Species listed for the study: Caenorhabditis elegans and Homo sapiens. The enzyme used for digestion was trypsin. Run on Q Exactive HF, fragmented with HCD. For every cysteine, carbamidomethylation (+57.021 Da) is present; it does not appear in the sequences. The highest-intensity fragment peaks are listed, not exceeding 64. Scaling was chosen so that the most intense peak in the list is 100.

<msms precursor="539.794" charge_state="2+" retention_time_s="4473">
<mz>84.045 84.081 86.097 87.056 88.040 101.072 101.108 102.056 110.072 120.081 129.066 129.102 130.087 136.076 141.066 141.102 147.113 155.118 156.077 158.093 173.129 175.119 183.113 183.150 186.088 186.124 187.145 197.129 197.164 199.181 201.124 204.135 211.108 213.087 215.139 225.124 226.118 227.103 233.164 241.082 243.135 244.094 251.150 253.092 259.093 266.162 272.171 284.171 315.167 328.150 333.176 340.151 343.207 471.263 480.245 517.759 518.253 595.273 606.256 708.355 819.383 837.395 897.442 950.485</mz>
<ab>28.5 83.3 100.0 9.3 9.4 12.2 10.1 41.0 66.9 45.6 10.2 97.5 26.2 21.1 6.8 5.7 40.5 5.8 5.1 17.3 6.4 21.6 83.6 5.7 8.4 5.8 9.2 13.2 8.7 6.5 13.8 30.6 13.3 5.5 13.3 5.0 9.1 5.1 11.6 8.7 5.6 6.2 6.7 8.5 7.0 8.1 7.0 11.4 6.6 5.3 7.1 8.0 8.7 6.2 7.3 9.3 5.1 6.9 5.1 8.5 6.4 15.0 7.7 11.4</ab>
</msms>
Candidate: KLEIDFEGK
Confidence: near certain
Calculated monoisotopic mass: 1077.5706 Da | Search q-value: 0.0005 | Protein's organism: Caenorhabditis elegans | Observed mass: 1077.573 Da | Order taken from the database: none
Fragment matches:
mz,ion
147.11,y1
204.14,y2
333.18,y3
480.25,y4
595.27,y5
708.36,y6
837.40,y7
950.49,y8
129.10,y1-18
130.09,y1-17
186.12,y2-18
315.17,y3-18
819.38,y7-18
101.11,a1
84.05,imm. E-18
84.08,imm. K-17
86.10,imm. L/I
88.04,imm. D
102.06,imm. E
120.08,imm. F